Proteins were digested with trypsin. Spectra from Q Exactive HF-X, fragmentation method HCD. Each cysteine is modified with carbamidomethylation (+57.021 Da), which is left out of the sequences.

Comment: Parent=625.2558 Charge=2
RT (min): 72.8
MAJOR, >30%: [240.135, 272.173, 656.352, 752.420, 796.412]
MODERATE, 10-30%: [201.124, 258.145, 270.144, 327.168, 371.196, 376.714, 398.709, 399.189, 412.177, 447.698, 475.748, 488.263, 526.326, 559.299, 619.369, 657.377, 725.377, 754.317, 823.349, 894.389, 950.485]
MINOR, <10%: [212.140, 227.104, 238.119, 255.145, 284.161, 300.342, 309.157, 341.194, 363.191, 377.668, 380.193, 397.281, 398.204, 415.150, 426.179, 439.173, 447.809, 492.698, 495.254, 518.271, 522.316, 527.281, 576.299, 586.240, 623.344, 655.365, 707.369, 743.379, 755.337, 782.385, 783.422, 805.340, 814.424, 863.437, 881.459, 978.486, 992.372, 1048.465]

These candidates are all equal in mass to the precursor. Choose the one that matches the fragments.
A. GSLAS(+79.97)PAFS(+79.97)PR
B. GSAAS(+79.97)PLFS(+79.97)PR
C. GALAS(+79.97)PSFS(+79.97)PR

Pick A, GSLAS(+79.97)PAFS(+79.97)PR. Matched ions (b and y): 6 for A, 3 for B and 3 for C.

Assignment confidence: high
Ion assignments: 272.173 is y2+; 656.352 is y6-H3PO4+; 240.135 is b3-H2O+; 447.698 is y8-H3PO4++; 894.389 is y8-H3PO4+; 201.124 is int(SL); 488.263 is y4-H3PO4+; 412.177 is y7-H3PO4++; 823.349 is y7-H3PO4+; 258.145 is b3+; 559.299 is y5-H3PO4+; 439.173 is y3+; 377.668 is y6++; 341.194 is y3-H3PO4+; 586.240 is y4+; 398.204 is b5-H3PO4+; 255.145 is y2-NH3+; 495.254 is b6-H3PO4+; 992.372 is y8+